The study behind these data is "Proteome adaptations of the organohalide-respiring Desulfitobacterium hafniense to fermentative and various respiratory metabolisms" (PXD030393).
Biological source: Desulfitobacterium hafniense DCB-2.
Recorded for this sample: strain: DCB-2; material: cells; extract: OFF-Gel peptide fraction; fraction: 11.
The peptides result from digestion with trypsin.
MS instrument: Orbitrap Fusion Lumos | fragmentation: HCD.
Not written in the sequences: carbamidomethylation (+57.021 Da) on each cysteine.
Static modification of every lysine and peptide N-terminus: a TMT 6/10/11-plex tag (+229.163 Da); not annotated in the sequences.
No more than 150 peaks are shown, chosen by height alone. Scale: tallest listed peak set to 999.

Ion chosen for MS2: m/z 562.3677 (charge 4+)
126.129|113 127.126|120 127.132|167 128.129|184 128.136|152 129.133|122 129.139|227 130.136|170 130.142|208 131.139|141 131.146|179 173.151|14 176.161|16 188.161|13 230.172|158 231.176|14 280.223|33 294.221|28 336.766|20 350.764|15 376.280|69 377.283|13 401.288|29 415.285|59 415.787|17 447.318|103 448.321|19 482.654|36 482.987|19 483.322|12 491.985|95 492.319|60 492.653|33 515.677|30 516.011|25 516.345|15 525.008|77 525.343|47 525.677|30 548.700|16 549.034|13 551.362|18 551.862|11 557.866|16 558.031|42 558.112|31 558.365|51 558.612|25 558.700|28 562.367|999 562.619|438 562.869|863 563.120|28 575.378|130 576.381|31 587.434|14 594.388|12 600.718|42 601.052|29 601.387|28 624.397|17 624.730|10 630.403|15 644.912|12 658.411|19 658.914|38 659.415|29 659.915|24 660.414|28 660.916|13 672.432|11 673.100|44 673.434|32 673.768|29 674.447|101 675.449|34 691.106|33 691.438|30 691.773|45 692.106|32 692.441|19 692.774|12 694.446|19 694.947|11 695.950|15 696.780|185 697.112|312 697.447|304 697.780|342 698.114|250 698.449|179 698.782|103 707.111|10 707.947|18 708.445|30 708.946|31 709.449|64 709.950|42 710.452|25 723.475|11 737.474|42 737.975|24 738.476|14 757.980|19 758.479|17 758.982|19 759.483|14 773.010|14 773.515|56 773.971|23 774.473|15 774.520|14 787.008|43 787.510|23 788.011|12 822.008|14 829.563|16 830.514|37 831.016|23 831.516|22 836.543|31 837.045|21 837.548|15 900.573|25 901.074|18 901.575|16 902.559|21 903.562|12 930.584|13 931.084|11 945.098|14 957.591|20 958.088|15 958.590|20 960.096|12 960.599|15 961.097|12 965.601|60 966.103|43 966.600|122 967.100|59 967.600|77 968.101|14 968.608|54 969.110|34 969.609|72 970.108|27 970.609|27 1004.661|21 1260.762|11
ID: KLETGKEVVQAK (0.99)
PTMs: only the fixed ones
Matched intensity: 64%
Taxon: Desulfitobacterium hafniense
Precursor neutral mass: 2245.442 Da
Peaks accounted for: 562.367 is precursor++++ | 562.869 is precursor++++ iso2 | 562.619 is precursor++++ iso1 | 129.139 is reporter | 130.142 is reporter | 128.129 is reporter | 131.146 is reporter | 130.136 is reporter | 127.132 is reporter | 230.172 is tag ion | 128.136 is reporter | 131.139 is reporter | 575.378 is y(3) | 129.133 is reporter | 127.126 is reporter | 126.129 is reporter | 447.318 is y(2) | 674.447 is y(4) | 491.985 is b(7)+++ | 525.008 is b(8)+++ | 376.280 is y(1) | 709.449 is y(9)++ | 492.319 is b(7)+++ iso1 | 415.285 is b(3)++ | 773.515 is y(5) | 558.365 is precursor-NH3++++ iso1 | 525.343 is b(8)+++ iso1 | 787.008 is b(8)++ | 737.474 is b(7)++ | 709.950 is y(9)++ iso1 | 600.718 is b(10)+++ | 558.031 is b(9)+++ | 830.514 is y(11)++ | 675.449 is y(4) iso1 | 492.653 is b(7)+++ iso2 | 576.381 is y(3) iso1 | 836.543 is b(9)++ | 558.112 is precursor-NH3++++ | 525.677 is b(8)+++ iso2 | 601.052 is b(10)+++ iso1 | 563.120 is precursor++++ iso3 | 601.387 is b(10)+++ iso2 | 294.221 is b(1)++ | 558.612 is precursor-NH3++++ iso2 | 710.452 is y(9)++ iso2 | 900.573 is b(10)++ | 737.975 is b(7)++ iso1 | 787.510 is b(8)++ iso1 | 773.971 is y(10)++ | 831.016 is y(11)++ iso1 | 831.516 is y(11)++ iso2 | 902.559 is y(6) | 837.045 is b(9)++ iso1 | 448.321 is y(2) iso1 | 901.074 is b(10)++ iso1 | 415.787 is b(3)++ iso1 | 624.397 is b(11)+++ | 901.575 is b(10)++ iso2 | 829.563 is b(3) | 557.866 is precursor-H2O++++ | 350.764 is b(2)++ | 837.548 is b(9)++ iso2 | 774.473 is y(10)++ iso1 | 587.434 is b(1) | 822.008 is y(11)-NH3++ | 231.176 is tag ion iso1 | 774.520 is y(5) iso1 | 738.476 is b(7)++ iso2 | 377.283 is y(1) iso1 | 788.011 is b(8)++ iso2 | 903.562 is y(6) iso1 | 624.730 is b(11)+++ iso1